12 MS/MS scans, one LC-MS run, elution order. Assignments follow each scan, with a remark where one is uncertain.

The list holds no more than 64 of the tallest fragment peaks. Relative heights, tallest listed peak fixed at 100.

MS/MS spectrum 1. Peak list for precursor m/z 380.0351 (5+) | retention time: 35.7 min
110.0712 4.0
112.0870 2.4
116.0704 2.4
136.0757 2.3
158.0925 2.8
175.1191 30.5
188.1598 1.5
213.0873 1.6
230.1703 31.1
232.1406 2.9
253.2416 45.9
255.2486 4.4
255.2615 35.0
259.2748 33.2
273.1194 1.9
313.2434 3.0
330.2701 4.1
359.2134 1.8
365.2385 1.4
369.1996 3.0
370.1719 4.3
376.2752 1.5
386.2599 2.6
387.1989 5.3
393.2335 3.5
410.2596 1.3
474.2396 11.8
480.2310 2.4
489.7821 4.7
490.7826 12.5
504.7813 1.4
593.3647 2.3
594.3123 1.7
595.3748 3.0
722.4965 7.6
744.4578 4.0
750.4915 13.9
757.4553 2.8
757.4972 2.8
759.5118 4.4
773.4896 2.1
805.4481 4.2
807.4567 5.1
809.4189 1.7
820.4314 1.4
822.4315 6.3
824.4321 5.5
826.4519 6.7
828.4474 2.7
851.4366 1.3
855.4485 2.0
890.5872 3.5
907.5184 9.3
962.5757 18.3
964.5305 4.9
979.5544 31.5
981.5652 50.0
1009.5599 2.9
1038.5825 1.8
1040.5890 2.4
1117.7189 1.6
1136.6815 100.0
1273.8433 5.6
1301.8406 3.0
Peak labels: y1 = 175.1191; y2 = 232.1406; y3 = 369.1996; y5 = 594.3123; b1 = 359.2134; b2 = 474.2396; b5 = 1301.8406; y1-NH3 = 158.0925; y4-NH3 = 480.2310; a5 = 1273.8433; imm(H) = 110.0712; imm(R-NH3) = 112.0870; cleaved tag = 230.1703
Rank 1: [+229.1629]-EDIK[+229.1629]K[+229.1629]PQHGR selected as M+1 - 90%

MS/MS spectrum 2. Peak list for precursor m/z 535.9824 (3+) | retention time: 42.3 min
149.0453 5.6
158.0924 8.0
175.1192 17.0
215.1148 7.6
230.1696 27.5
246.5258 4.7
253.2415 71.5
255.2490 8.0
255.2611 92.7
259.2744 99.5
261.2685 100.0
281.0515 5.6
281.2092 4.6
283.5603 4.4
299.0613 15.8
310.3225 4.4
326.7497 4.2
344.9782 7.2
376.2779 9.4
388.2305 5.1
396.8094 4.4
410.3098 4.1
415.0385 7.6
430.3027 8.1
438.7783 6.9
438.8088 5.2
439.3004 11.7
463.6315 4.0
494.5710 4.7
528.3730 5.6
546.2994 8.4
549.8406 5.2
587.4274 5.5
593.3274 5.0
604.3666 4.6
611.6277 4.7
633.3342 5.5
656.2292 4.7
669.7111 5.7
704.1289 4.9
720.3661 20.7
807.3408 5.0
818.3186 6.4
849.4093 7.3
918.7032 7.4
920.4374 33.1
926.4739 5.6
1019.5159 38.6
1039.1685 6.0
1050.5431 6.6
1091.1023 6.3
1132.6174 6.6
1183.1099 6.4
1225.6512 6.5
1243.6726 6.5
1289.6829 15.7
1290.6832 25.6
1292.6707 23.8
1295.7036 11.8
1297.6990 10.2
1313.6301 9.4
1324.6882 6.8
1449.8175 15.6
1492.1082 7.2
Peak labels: y1 = 175.1192; y4 = 388.2305; y6 = 546.2994; y7 = 633.3342; y8 = 720.3661; y9 = 849.4093; y10 = 920.4374; y11 = 1019.5159; b1 = 587.4274; y1-NH3 = 158.0924; y2-NH3 = 215.1148; cleaved tag = 230.1696
Rank 1: [+229.1629]-K[+229.1629]VAQ[+0.9840]SSTGGVGR - 99%

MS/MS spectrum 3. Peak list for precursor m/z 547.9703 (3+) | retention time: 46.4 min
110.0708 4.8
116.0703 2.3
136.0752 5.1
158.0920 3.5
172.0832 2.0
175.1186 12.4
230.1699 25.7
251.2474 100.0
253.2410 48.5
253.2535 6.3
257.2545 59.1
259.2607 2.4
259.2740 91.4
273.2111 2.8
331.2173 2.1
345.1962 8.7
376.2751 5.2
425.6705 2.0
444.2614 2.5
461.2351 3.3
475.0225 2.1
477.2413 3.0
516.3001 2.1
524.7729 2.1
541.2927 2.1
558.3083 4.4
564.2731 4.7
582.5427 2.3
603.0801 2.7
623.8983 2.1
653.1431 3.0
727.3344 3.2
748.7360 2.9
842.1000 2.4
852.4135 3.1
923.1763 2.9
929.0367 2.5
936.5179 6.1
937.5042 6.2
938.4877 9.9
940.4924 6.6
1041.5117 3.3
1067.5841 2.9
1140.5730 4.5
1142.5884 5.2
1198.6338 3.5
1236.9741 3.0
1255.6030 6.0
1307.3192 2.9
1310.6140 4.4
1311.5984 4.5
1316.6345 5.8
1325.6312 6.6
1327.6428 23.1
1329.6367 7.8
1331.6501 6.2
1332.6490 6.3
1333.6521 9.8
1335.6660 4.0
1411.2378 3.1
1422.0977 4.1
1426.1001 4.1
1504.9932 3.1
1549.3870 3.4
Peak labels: y1 = 175.1186; y4 = 477.2413; y5 = 564.2731; y6 = 727.3344; y8 = 1198.6338; b1 = 345.1962; b2 = 444.2614; b3 = 558.3083; y1-NH3 = 158.0920; imm(Y) = 136.0752; cleaved tag = 230.1699
Rank 1: [+229.1629]-N[+0.9840]VNK[+229.1629]YSSQSR - 90%

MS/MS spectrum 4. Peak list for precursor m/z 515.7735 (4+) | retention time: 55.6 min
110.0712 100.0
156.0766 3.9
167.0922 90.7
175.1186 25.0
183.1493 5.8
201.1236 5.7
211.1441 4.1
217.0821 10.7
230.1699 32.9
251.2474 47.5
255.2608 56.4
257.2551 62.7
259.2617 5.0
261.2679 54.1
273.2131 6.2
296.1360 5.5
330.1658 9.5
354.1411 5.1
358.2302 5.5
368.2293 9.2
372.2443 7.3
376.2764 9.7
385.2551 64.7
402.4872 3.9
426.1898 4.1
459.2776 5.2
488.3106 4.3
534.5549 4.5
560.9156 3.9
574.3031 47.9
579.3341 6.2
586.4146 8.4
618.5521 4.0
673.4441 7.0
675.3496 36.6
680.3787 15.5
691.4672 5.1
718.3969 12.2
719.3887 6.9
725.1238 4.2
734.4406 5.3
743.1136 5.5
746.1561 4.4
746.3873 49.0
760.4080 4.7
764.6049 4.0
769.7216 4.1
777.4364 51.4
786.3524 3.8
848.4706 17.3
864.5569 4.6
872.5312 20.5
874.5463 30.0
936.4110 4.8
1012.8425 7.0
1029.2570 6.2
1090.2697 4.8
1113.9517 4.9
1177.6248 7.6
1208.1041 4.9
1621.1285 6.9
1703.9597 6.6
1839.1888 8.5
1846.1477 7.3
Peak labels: y1 = 175.1186; y3 = 385.2551; y4 = 579.3341; y5 = 680.3787; y6 = 777.4364; y7 = 848.4706; y10 = 1177.6248; b2 = 372.2443; b3 = 459.2776; b4 = 574.3031; b5 = 675.3496; b6 = 746.3873; y3-NH3 = 368.2293; y6-NH3 = 760.4080; a1 = 273.2131; a6 = 718.3969; PI-CO internal = 183.1493; PI internal = 211.1441; DT internal = 217.0821; TH[+57.0215] internal = 296.1360; TDL internal = 330.1658; HTD internal = 354.1411; imm(H) = 110.0712; cleaved tag = 230.1699
Rank 1: [+229.1629]-AASDTAHTDLAPTH[+57.0215]PIR - 90%

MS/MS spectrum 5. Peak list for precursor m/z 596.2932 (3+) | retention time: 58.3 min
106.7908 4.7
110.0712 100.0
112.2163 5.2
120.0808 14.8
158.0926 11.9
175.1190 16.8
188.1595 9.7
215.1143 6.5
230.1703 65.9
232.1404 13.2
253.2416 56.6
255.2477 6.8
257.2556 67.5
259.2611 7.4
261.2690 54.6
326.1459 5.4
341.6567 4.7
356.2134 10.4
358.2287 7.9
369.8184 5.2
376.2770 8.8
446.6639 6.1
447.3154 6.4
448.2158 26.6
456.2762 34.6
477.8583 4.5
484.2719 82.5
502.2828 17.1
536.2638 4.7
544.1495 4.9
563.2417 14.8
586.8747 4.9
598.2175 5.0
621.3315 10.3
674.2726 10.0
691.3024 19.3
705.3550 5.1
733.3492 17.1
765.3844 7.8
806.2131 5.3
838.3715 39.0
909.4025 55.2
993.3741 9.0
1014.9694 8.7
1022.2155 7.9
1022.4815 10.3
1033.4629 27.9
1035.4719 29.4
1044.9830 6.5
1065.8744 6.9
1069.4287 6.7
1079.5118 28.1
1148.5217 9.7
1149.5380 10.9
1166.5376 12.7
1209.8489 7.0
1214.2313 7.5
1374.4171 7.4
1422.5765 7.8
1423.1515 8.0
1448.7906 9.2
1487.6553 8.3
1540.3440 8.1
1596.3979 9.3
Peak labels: y1 = 175.1190; y2 = 232.1404; y4 = 448.2158; y5 = 563.2417; y6 = 691.3024; y7 = 838.3715; y8 = 909.4025; y9 = 1022.4815; y10 = 1079.5118; y11 = 1166.5376; b2 = 356.2134; b3 = 484.2719; b4 = 621.3315; b6 = 765.3844; y1-NH3 = 158.0926; y2-NH3 = 215.1143; y6-NH3 = 674.2726; a3 = 456.2762; imm(H) = 110.0712; imm(F) = 120.0808; cleaved tag = 230.1703
Rank 1: [+229.1629]-S[-18.0106]GQHSGLAFQDSEGR - 85%

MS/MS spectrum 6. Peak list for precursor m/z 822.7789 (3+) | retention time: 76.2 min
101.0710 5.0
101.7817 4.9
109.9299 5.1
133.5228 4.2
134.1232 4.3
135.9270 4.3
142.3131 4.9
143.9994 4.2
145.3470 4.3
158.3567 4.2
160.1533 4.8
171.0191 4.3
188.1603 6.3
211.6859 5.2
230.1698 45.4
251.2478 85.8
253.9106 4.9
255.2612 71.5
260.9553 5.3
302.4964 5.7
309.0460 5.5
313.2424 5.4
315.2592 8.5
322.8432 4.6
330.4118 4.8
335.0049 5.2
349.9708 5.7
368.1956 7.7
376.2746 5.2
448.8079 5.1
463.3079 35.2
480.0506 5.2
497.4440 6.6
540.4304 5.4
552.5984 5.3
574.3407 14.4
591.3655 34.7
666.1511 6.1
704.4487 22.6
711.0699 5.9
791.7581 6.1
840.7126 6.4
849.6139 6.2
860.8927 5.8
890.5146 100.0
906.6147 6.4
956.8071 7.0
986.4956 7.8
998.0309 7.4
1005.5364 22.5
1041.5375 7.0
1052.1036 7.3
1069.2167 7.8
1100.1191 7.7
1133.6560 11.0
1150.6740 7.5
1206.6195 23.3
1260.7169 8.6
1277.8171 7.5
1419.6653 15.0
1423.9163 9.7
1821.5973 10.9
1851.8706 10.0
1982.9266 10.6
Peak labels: y1 = 376.2746; y2 = 463.3079; y3 = 591.3655; y4 = 704.4487; y6 = 890.5146; y7 = 1005.5364; y9 = 1206.6195; b7 = 1260.7169; y3-NH3 = 574.3407; a1 = 315.2592; imm(Q) = 101.0710; cleaved tag = 230.1698
Rank 1: [+229.1629]-LK[+229.1629]C[+57.0215]QSGQSNN[+0.9840]GELQSK[+229.1629] - 80%

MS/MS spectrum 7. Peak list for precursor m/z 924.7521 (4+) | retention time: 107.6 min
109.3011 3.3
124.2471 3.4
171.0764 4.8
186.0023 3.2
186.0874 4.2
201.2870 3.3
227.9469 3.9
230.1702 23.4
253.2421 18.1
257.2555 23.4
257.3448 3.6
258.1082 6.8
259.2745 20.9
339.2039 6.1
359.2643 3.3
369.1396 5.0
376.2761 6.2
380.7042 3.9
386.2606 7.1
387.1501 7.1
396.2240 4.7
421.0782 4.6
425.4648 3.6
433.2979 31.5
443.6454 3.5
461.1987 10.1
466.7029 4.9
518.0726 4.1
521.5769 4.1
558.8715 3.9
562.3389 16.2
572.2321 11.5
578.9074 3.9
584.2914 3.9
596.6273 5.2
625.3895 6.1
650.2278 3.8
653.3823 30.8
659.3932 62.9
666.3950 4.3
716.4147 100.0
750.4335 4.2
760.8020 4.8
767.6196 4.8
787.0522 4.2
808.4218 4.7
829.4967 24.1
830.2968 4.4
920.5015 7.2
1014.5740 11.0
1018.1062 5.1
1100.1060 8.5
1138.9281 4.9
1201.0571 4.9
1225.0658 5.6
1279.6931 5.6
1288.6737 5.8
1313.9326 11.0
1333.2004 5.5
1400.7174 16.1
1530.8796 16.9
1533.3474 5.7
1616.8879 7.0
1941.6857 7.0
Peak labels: y1 = 376.2761; y2 = 433.2979; y3 = 562.3389; y4 = 659.3932; y5 = 716.4147; y6 = 829.4967; y8 = 1014.5740; y12 = 1400.7174; b2 = 386.2606; b5 = 653.3823; b6 = 750.4335; b8 = 920.5015; b12 = 1530.8796; b25-NH3²⁺ = 1333.2004; a5 = 625.3895; GP[+15.9949] internal = 171.0764; GQ internal = 186.0874; P[+15.9949]GS internal = 258.1082; P[+15.9949]GSE internal = 387.1501; QLGP internal = 396.2240; P[+15.9949]GSEGQ internal = 572.2321; cleaved tag = 230.1702
Rank 1: [+229.1629]-VGP[+15.9949]PGPP[+15.9949]GPVGK[+229.1629]P[+15.9949]GTAGPP[+15.9949]GVP[+15.9949]GSEGQLGPEGK[+229.1629] - 20%; else [+229.1629]-VGPP[+15.9949]GPP[+15.9949]GPVGK[+229.1629]P[+15.9949]GTAGP[+15.9949]PGVP[+15.9949]GSEGQLGPEGK[+229.1629] - 20%

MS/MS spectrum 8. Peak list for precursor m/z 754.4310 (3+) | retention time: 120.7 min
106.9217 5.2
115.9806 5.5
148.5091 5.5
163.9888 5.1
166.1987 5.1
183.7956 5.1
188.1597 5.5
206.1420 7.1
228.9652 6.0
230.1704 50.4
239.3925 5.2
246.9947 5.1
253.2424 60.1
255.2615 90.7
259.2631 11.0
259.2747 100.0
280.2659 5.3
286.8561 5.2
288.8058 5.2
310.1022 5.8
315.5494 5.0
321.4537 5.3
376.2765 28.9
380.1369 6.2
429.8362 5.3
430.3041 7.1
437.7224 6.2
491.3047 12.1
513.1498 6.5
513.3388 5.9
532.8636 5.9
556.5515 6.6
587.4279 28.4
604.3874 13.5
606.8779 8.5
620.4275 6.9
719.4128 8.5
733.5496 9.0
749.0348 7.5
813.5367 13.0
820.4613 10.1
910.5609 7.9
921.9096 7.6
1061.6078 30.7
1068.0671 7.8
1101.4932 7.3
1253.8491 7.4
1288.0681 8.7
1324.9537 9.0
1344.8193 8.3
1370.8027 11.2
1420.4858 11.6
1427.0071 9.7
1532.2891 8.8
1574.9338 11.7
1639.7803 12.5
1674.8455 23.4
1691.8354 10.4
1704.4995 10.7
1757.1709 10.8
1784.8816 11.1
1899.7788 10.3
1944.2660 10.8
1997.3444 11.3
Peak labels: y1 = 376.2765; y2 = 491.3047; y3 = 604.3874; y4 = 719.4128; y5 = 820.4613; y8 = 1061.6078; y13 = 1674.8455; b1 = 587.4279; b8 = 1370.8027; cleaved tag = 230.1704
Rank 1: [+229.1629]-K[+229.1629]PQLC[+57.0215]N[+0.9840]GLATDIDK[+229.1629] - 80%; else [+229.1629]-K[+229.1629]PQ[+0.9840]LC[+57.0215]NGLATDIDK[+229.1629] - 15%

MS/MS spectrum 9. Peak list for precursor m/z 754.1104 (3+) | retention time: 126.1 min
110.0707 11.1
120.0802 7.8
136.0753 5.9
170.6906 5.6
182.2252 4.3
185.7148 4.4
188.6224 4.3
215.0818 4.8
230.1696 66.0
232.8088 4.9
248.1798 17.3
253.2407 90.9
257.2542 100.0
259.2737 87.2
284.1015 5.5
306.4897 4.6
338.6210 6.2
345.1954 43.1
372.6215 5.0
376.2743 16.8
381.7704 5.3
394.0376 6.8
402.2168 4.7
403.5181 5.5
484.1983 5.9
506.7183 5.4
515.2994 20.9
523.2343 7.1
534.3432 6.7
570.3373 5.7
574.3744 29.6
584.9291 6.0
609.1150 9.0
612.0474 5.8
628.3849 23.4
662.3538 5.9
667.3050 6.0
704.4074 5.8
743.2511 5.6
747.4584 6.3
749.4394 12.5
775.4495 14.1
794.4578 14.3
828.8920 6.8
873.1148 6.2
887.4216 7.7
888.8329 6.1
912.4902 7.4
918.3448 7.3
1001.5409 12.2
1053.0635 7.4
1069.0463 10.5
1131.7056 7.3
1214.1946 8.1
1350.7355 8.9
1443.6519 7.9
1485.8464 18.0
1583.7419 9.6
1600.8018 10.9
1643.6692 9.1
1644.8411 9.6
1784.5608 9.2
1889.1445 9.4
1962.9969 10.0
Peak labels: y1 = 376.2743; y3 = 574.3744; y6 = 1131.7056; y9 = 1485.8464; b1 = 345.1954; b2 = 402.2168; b3 = 515.2994; b4 = 628.3849; b5 = 775.4495; b7 = 1001.5409; a5 = 747.4584; PEQAEK[+229.1629] internal = 912.4902; imm(F) = 120.0802; cleaved tag = 230.1696
Rank 1: [+229.1629]-N[+0.9840]GIIFPEQAEK[+229.1629]PTK[+229.1629] - 99%

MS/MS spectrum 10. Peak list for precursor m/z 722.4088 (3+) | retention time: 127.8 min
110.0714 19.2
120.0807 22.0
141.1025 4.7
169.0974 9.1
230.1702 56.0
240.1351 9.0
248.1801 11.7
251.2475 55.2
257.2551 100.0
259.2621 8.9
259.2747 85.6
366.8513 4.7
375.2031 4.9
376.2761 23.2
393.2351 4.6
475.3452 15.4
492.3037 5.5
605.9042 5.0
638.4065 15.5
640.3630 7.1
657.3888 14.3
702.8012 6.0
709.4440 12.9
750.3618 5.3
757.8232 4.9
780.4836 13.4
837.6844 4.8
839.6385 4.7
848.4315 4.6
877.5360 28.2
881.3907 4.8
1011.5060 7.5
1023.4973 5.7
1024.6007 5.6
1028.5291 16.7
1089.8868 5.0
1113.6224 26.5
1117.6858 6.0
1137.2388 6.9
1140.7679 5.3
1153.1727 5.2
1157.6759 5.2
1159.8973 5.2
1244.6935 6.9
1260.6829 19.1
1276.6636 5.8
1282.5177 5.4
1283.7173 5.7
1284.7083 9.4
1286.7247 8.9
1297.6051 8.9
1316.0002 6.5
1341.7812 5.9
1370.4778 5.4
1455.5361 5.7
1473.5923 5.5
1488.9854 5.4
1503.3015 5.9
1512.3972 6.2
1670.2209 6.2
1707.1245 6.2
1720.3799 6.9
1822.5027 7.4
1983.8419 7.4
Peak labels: y1 = 376.2761; y2 = 475.3452; y3 = 638.4065; y4 = 709.4440; y5 = 780.4836; y6 = 877.5360; y7 = 1024.6007; b4 = 657.3888; b8 = 1028.5291; b4-NH3 = 640.3630; b8-NH3 = 1011.5060; PAA internal = 240.1351; imm(F) = 120.0807; cleaved tag = 230.1702
Rank 1: [+229.1629]-GRVN[+0.9840]GQEGIFPAAYVK[+229.1629] - 90%

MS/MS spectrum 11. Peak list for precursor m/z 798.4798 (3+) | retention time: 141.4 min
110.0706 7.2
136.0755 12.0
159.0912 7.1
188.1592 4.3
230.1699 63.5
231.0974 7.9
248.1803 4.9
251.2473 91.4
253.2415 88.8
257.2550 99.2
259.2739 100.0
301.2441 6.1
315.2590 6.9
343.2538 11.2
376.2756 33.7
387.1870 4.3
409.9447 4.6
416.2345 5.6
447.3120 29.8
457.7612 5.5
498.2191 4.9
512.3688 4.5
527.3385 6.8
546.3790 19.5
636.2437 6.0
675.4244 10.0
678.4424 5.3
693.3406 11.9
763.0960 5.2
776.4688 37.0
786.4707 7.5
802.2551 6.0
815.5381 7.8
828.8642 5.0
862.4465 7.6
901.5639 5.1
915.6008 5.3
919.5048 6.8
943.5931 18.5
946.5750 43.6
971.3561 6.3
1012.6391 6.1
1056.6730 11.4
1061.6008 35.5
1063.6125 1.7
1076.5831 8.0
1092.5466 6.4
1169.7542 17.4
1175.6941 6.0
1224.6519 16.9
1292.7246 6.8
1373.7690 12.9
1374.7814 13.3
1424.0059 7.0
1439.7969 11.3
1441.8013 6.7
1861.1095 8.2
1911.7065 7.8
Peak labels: y1 = 376.2756; y2 = 447.3120; y3 = 546.3790; y4 = 675.4244; y5 = 776.4688; y7 = 946.5750; y8 = 1061.6008; y9 = 1224.6519; b3 = 815.5381; b4 = 943.5931; b5 = 1056.6730; b6 = 1169.7542; a1 = 301.2441; a4 = 915.6008; N[+0.9840]GIT internal = 387.1870; imm(Y) = 136.0755; cleaved tag = 230.1699
Rank 1: [+229.1629]-VK[+229.1629]EQLLYN[+0.9840]GITEVAK[+229.1629] - 90%

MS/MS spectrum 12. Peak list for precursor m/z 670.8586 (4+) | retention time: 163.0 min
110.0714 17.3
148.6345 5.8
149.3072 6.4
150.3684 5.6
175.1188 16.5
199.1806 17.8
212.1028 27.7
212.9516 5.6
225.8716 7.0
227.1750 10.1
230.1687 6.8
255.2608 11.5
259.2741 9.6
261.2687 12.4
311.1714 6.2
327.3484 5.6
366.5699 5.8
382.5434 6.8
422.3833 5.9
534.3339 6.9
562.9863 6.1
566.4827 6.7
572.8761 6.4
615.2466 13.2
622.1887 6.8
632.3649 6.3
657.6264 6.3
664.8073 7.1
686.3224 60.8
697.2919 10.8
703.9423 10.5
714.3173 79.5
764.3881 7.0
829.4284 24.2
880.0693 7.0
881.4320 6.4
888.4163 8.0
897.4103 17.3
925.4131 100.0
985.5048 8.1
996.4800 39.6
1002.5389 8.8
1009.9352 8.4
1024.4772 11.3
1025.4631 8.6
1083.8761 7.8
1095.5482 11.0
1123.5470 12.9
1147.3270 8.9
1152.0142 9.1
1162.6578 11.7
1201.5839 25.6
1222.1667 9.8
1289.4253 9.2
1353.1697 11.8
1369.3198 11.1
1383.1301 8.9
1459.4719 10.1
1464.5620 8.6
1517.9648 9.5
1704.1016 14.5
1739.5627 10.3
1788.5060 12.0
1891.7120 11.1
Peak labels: y1 = 175.1188; y9 = 1002.5389; b6 = 615.2466; b7 = 714.3173; b9 = 925.4131; b10 = 1024.4772; b11 = 1123.5470; y7-NH3 = 829.4284; y11-NH3 = 1201.5839; b7-NH3 = 697.2919; a7 = 686.3224; a9 = 897.4103; a10 = 996.4800; a11 = 1095.5482; VPN internal = 311.1714
Rank 1: NGDRDGVPNVVIILTDGVSNINSRR - 45%; else NGDRDGVPNVVLILTDGVSNINSRR - 45%

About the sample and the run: Organism of origin: Mytilus galloprovincialis. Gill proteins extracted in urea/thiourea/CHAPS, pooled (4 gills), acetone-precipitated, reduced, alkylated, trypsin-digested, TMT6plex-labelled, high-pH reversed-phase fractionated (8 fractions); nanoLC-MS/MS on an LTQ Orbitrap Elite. Experimental condition: run type: fraction series; material: gills; mixed conditions: control, solvent control (acetone) and TDCPP 10 µg/L at 7 and 28 days; extract: high pH reversed-phase peptide fraction; fraction: fraction 5. Protease for the digest: trypsin. Instrument | LTQ Orbitrap Elite.